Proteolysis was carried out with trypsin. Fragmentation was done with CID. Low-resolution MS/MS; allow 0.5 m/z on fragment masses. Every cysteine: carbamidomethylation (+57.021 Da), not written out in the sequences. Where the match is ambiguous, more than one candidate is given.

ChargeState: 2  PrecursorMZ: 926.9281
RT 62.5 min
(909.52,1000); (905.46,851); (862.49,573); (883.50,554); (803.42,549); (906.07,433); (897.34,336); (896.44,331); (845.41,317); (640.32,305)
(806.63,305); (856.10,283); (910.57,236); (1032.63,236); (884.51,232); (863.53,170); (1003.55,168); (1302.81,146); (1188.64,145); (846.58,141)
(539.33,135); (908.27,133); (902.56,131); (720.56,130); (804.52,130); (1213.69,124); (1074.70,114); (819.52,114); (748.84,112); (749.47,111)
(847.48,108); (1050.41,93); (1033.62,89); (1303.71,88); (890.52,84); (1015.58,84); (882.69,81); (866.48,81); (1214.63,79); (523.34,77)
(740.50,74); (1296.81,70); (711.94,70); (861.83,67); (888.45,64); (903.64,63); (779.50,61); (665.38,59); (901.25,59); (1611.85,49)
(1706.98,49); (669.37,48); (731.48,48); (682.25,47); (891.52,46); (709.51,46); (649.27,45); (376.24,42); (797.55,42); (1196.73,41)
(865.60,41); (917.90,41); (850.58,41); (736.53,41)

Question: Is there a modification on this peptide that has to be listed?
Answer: Yes - carbamylation on the N-terminus.

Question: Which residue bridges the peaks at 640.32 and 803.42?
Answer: The separation is 163.10, consistent with tyrosine (Y) at residue mass 163.06.

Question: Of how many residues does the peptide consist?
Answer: Peptide length = 16 residues.

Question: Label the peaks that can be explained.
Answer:
376.24,y(3)
523.34,a(5)
539.33,y(4)
640.32,y(5)
665.38,b(6)
720.56,y(12)++
748.84,y(13)++
779.50,b(7)
797.55,y(14)-H2O++
803.42,y(6)
804.52,y(6) iso1
806.63,y(14)++
850.58,b(8)
856.10,y(15)++
902.56,y(7)
903.64,y(7) iso1
917.90,precursor-H2O++
1003.55,y(8)
1032.63,b(10)-H2O
1033.62,b(10)-H2O iso1
1074.70,y(9)
1188.64,y(10)
1196.73,b(11)-NH3
1213.69,b(11)
1214.63,b(11) iso1
1296.81,b(12)-H2O
1302.81,y(11)
1303.71,y(11) iso1
1611.85,y(14)
1706.98,b(15)

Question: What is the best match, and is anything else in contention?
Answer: [+43.0058]-VVDGHNNATVYTYNDK, probability 85%

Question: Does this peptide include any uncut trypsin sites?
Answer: It has none.

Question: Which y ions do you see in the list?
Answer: y3, y4, y5, y6, y7, y8, y9, y10, y11, y12, y13, y14 and y15.

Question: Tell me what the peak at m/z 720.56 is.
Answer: The peak at m/z 720.56 is the ion y(12)++, which here means the last 12 residues (HNNATVYTYNDK), charge 2+.

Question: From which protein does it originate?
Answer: tRNA nuclease WapA (wapA, Q07833), residues 1020 to 1035.